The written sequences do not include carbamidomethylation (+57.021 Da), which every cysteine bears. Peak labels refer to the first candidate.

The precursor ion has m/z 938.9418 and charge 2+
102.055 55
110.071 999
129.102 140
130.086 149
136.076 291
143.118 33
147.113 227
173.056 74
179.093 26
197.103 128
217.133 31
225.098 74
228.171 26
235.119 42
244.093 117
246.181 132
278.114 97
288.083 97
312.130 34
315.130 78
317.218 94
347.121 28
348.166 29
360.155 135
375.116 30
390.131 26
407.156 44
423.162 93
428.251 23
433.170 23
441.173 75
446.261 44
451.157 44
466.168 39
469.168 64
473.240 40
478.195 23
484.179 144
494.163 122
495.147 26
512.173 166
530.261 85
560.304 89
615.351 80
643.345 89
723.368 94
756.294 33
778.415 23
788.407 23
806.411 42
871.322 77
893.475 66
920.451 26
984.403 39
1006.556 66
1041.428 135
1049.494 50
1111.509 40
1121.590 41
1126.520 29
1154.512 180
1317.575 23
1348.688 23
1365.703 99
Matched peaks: 102.06: imm(E); 110.07: imm(H); 129.10: y1-H2O; 130.09: y1-NH3; 136.08: imm(Y); 147.11: y1; 173.06: b1; 197.10: internal-SH-CO; 225.10: internal-SH; 228.17: y2-H2O; 235.12: internal-HP; 244.09: internal-NE; 246.18: y2; 278.11: internal-YN; 288.08: b2; 315.13: internal-NEA; 317.22: y3; 347.12: a3; 360.16: internal-PFD; 375.12: b3; 407.16: internal-YNE; 428.25: y4-H2O; 446.26: y4; 473.24: internal-PFDL; 478.20: internal-YNEA; 484.18: a4; 494.16: b4-H2O; 512.17: b4; 530.26: internal-PFDLG; 560.30: y5; 643.35: internal-PFDLGL; 723.37: y6; 756.29: b6; 871.32: b7; 893.48: y8; 984.40: b8; 1006.56: y9; 1041.43: b9; 1121.59: y10; 1126.52: a10; 1154.51: b10; 1317.58: b11; 1348.69: y12-NH3; 1365.70: y12
Rank 1: [Carbamyl]-EDSHPFDLGLYNEAVK
Match confidence: 99%
Mods: carbamylation on the N-terminus | Molecular formula: C83H121N21O29 | Calculated mass: 1875.8639 Da | Protein's organism: Homo sapiens | Order not fixed by the main ion series: P5-F6

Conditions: The biological source of the sample is Homo sapiens. Sample conditions: clinical group: histologically normal; time: adult; material: CD4+ T cells; extract: basic reversed-phase peptide fractionation; method: basic reversed-phase fractionation, LTQ Orbitrap Velos; fraction: 05. The protease here was trypsin. Fragmentation used: HCD.